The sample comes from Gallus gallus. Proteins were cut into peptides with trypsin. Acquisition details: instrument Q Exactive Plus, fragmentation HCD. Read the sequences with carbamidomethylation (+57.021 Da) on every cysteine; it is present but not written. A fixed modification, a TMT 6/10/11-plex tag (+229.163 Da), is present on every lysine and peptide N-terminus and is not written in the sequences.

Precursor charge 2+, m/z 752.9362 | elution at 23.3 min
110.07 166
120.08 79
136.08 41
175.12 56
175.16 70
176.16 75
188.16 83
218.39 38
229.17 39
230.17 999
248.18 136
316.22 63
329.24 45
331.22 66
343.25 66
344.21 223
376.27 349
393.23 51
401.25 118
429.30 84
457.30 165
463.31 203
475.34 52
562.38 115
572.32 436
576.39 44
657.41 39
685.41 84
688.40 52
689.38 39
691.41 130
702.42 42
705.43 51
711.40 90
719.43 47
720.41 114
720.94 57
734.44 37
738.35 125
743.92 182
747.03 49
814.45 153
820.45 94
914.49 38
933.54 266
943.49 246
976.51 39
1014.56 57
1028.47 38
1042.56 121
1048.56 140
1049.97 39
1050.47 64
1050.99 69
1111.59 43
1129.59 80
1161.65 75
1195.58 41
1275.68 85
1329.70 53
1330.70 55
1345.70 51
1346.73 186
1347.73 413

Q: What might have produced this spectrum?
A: NIDLEEVSK
ID confidence: confident

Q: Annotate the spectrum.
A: tag ion at 230.17, b3 at 572.32, y1 at 376.27, y6 at 933.54, b6 at 943.49, b1 at 344.21, y2 at 463.31, prec-H2O++ at 743.92, b2 at 457.30, b5 at 814.45, y7 at 1048.56, y4 at 691.41, b7 at 1042.56, y3 at 562.38, y5 at 820.45, b4 at 685.41, a2 at 429.30, b8 at 1129.59, y8 at 1161.65, a1 at 316.22, a7 at 1014.56, b8-H2O at 1111.59, a4 at 657.41

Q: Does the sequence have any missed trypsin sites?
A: No site was missed.